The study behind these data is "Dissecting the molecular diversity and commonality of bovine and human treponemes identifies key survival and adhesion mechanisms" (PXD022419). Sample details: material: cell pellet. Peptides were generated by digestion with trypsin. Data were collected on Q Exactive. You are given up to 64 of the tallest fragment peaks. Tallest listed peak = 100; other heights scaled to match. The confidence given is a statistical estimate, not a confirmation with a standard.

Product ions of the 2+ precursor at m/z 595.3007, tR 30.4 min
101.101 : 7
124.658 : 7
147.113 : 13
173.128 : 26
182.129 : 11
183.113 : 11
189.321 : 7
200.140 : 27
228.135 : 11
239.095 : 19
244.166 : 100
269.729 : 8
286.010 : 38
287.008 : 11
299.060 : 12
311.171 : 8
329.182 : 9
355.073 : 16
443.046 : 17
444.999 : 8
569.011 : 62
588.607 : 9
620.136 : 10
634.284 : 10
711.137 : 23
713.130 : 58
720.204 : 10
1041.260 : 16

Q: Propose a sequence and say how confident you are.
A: QVTVQSMGDPK
Reliability: high, 99%

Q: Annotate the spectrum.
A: 147.113 (y1), 244.166 (y2), 634.284 (y6), 228.135 (b2), 329.182 (b3), 311.171 (b3-H2O), 200.140 (a2)

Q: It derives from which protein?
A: Lipoprotein (HMPREF9195_01400, A0AA87NU38, Treponema medium), residues 46 to 56.

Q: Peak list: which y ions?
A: y1, y2 and y6.

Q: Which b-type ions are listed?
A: b2 and b3.

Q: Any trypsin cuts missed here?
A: Missed cleavages: none.